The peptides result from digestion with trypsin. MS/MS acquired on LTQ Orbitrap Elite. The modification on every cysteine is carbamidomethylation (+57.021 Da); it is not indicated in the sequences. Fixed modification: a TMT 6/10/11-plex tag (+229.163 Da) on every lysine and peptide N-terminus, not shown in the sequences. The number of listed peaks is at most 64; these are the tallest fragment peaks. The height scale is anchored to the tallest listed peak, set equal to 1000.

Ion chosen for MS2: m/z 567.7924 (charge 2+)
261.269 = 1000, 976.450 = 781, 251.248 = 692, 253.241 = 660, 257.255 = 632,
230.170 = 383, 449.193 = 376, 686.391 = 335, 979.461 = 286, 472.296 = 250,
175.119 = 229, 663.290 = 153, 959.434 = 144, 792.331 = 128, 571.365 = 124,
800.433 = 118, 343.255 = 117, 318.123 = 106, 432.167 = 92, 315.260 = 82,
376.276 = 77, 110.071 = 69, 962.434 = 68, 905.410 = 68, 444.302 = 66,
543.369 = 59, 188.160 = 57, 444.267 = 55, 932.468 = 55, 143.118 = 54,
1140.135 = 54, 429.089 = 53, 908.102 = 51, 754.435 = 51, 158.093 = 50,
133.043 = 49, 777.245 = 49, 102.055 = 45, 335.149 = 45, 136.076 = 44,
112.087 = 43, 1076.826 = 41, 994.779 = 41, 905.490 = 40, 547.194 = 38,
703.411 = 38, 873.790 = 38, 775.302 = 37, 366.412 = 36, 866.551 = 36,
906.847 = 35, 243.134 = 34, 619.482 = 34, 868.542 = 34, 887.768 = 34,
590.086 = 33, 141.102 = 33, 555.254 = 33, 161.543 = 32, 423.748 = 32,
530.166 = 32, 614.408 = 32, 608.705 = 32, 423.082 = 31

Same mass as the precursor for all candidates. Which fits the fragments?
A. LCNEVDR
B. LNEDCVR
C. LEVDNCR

Answer C: LEVDNCR. Matches (b and y ions) = 3 for A, 3 for B and 10 for C.

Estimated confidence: almost certain, 99%
Annotation: imm. E = 102.055; imm. R-NH3 = 112.087; imm. C(cam) = 133.043; y_1-NH3 = 158.093; y_1 = 175.119; whole tag = 230.170; a_1 = 315.260; y_2-NH3 = 318.123; y_2 = 335.149; b_1 = 343.255; y_3-NH3 = 432.167; a_2 = 444.302; y_3 = 449.193; b_2 = 472.296; a_3 = 543.369; y_4-NH3 = 547.194; b_3 = 571.365; y_5 = 663.290; b_4 = 686.391; y_6-NH3 = 775.302; y_6 = 792.331; b_5 = 800.433